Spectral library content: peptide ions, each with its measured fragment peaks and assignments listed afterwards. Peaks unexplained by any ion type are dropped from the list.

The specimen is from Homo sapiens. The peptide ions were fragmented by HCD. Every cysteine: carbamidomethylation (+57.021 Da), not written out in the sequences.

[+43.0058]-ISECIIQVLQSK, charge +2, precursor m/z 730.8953
102.055  0.07 [imm(E)]
129.102  1.00 [a1]
133.043  0.21 [imm(C(cam))]
147.113  0.10 [y1]
157.097  0.39 [b1]
189.087  0.07 [internal-SE-CO]
199.071  0.08 [internal-SE-H2O]
216.134  0.07 [a2]
217.082  0.16 [internal-SE]
226.119  0.22 [b2-H2O]
234.145  0.39 [y2]
242.150  0.22 [internal-IQ]
244.129  0.15 [b2]
246.127  0.21 [internal-CI-CO]
272.070  0.07 [internal-EC-H2O]
274.122  0.16 [internal-CI]
290.081  0.08 [internal-EC]
341.219  0.30 [internal-IQV]
344.193  0.27 [y3-H2O]
345.177  0.28 [a3]
355.162  0.19 [b3-H2O]
355.234  0.10 [internal-IIQ]
362.204  0.35 [y3]
373.172  0.18 [b3]
377.113  0.36 [internal-SEC]
387.206  0.07 [internal-CII]
454.303  0.11 [internal-IIQV]
457.277  0.09 [y4-H2O]
469.278  0.06 [internal-QVLQ]
475.288  0.56 [y4]
490.197  0.17 [internal-SECI]
515.265  0.10 [internal-CIIQ]
533.203  0.11 [b4]
556.345  0.06 [y5-H2O]
574.357  0.33 [y5]
646.288  0.07 [b5]
684.404  0.11 [y6-H2O]
685.389  0.23 [y6-NH3]
702.416  0.36 [y6]
759.372  0.05 [b6]
797.488  0.09 [y7-H2O]
815.500  0.65 [y7]
928.585  0.26 [y8]
986.499  0.06 [b8]
1088.614  0.20 [y9]
1217.662  0.06 [y10]
1304.686  0.15 [y11]
How sure: almost certain

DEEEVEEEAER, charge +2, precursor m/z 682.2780
175.118  0.10 [y1]
217.081  0.42 [a2]
229.117  0.05 [internal-EV]
241.080  0.05 [internal-EE-H2O]
245.076  0.70 [b2]
259.091  0.27 [internal-EE]
304.162  0.07 [y2]
356.106  0.07 [b3-H2O]
374.116  0.36 [b3]
375.197  0.20 [y3]
485.150  0.11 [b4-H2O]
503.160  0.33 [b4]
504.237  0.21 [y4]
633.285  0.43 [y5]
744.306  0.08 [y6-H2O]
762.324  1.00 [y6]
861.388  0.78 [y7]
990.430  0.38 [y8]
1119.471  0.28 [y9]
How sure: almost certain